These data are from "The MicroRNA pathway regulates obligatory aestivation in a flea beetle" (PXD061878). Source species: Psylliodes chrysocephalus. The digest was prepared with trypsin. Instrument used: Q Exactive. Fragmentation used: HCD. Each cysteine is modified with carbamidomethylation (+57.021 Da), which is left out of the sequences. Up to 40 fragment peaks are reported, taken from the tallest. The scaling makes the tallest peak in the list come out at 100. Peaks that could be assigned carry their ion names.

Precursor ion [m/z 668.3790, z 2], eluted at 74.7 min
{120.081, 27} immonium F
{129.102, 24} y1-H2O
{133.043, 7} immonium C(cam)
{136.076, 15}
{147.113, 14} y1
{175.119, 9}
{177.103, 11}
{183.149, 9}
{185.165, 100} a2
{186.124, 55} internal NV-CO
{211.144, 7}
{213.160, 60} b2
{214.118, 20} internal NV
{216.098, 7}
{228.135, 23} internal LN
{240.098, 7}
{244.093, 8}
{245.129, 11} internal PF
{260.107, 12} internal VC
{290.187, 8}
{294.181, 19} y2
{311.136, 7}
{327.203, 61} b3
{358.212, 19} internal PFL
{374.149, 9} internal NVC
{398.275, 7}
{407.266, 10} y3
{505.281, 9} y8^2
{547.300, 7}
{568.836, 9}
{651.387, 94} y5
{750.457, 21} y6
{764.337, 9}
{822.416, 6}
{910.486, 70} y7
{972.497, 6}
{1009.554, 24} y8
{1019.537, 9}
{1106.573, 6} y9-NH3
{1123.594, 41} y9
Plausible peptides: {"VLNVCVPFLFK": "very high"}
Elemental formula: C65H102N14O14S; Precursor mass error: +1.0 ppm; Matched intensity: 84%; Backbone bonds with an ion: 8 of 10; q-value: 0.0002; From protein: Iron-sulfur clusters transporter ABCB7, mitochondrial (PSYICH_LOCUS5968, A0A9P0GD16); Organism: Psylliodes chrysocephalus; Observed mass: 1334.743 Da